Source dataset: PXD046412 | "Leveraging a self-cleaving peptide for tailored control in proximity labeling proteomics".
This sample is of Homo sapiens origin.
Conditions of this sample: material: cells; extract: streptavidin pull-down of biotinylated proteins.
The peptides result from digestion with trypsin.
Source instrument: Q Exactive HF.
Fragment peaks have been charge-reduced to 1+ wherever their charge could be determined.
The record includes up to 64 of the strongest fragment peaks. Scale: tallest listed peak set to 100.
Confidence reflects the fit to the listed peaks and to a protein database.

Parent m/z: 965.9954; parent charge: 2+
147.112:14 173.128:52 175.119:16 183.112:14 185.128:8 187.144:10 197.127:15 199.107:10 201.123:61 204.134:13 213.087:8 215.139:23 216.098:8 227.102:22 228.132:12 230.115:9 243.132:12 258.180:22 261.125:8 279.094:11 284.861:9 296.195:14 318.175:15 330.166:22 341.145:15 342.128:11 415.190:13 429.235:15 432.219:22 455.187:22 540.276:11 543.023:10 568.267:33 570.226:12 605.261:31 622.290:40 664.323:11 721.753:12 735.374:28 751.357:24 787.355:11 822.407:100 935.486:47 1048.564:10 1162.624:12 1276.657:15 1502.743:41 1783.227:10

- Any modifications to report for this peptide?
  Yes, modified as follows: oxidation to kynurenine on W13.

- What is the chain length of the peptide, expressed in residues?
  17 residues long.

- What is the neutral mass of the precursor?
  In daltons, 1929.976, from (m/z − 1.00728) × 2.

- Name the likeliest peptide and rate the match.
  {"VTIDPENNLISIW[Trp->Kynurenin]NNGK": 0.90}

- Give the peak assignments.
  147.112 [y1] | 173.128 [a2] | 183.112 [b2-H2O] | 187.144 [internal TI-CO] | 197.127 [internal TI-H2O] | 199.107 [internal PE-CO] | 201.123 [b2] | 204.134 [y2] | 213.087 [internal DP] | 215.139 [internal TI] | 227.102 [internal PE] | 228.132 [internal NL] | 296.195 [b3-H2O] | 318.175 [y3] | 330.166 [internal TID] | 341.145 [internal PEN] | 342.128 [internal DPE] | 415.190 [y4-NH3] | 429.235 [b4] | 432.219 [y4] | 455.187 [internal PENN] | 568.267 [internal PENNL] | 605.261 [y5-NH3] | 622.290 [y5] | 735.374 [y6] | 751.357 [b7-H2O] | 822.407 [y7] | 935.486 [y8] | 1048.564 [y9] | 1162.624 [y10] | 1276.657 [y11] | 1502.743 [y13]

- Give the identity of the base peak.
  The peak at m/z 822.407 is the ion y7, which here means the last 7 residues (SIWNNGK), charge 1+.